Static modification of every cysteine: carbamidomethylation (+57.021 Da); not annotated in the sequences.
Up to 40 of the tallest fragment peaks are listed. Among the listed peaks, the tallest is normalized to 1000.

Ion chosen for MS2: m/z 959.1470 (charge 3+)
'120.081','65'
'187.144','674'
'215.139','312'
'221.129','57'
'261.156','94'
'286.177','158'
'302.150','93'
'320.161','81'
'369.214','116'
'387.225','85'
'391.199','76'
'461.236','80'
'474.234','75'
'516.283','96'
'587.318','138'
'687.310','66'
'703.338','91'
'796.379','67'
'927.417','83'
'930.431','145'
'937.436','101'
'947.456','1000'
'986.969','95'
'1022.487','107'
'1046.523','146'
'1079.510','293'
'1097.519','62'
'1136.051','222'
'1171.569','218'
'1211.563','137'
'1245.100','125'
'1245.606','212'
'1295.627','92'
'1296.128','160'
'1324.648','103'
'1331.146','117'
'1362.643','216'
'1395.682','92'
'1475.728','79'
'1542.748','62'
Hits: {"TLATFAINAVCTHLGCVVPFNQAENK": "99%"}
Precursor error: +1.2 ppm; Bond coverage: 16 of 25; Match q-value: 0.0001; Measured neutral mass: 2874.419 Da; Stretches of unproven order: T1-L2, C11-H13, G15-V17, P19-F20, N21-Q22, A23-E24, N25-K26
Annotation: y8+ = 947.456, a2+ = 187.144, b2+ = 215.139, y19++ = 1079.510, y20++ = 1136.051, y21++ = 1171.569, y12+ = 1362.643, y22++ M+1 = 1245.606, y23++ M+1 = 1296.128, b3+ = 286.177, y9+ = 1046.523, y8-NH3+ = 930.431, b6-H2O+ = 587.318, y22++ = 1245.100, y24++ = 1331.146, b4-H2O+ = 369.214, y18++ = 1022.487, y16++ = 937.436, b5-H2O+ = 516.283, y17++ = 986.969, y2+ = 261.156, internal ATF-H2O = 302.150, y23++ = 1295.627, y6+ = 703.338, b4+ = 387.225, internal ATF = 320.161, y4+ = 461.236, y13+ = 1475.728, internal ATFA = 391.199, y8++ = 474.234, internal PFNQAE = 687.310, immonium F = 120.081

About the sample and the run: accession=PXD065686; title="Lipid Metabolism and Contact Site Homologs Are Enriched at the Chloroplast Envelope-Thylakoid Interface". The sample material stems from Lathyrus oleraceus. Recorded for this sample: material: chloroplast membrane fraction; extract: sucrose gradient membrane fraction, in-gel tryptic digest. The enzyme used for digestion was trypsin. Acquired on Orbitrap Eclipse.